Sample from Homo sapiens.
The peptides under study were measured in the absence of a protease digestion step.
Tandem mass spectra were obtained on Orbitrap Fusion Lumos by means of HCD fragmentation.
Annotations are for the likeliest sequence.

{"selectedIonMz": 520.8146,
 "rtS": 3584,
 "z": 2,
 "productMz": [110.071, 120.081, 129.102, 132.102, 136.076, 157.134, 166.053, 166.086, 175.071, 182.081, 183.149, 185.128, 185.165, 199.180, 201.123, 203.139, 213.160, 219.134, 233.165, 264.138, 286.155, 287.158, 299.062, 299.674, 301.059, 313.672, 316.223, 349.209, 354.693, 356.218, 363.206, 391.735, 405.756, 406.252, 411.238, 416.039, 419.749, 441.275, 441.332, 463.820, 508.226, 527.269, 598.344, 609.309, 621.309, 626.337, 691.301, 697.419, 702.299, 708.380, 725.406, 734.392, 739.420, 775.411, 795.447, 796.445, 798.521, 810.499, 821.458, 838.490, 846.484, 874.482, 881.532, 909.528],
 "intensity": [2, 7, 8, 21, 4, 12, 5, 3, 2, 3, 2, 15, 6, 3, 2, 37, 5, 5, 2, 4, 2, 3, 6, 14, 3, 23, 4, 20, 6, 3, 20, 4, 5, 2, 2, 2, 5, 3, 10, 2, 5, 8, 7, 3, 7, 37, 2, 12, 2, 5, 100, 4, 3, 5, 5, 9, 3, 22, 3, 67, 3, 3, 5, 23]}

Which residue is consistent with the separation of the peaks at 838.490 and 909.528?
The peaks are 71.038 apart, matching alanine (A) with residue mass 71.037.

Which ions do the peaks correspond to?
132.10 y1, 203.14 y2, 316.22 y3, 798.52 y7, 527.27 b4, 264.14 b4++, 626.34 b5, 313.67 b5++, 725.41 b6, 363.21 b6++, 838.49 b7, 419.75 b7++, 909.53 b8, 185.13 y2-H2O, 609.31 b5-NH3, 708.38 b6-NH3, 354.69 b6-NH3++, 821.46 b7-NH3, 411.24 b7-NH3++, 598.34 a5, 810.50 a7, 881.53 a8, 185.17 internal-VI-CO, 213.16 internal-VI

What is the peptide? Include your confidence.
NQRQVVIAL
Match probability: 0.99

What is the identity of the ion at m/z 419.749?
The m/z 419.749 peak is b7++, meaning the first 7 residues (NQRQVVI), charge 2+.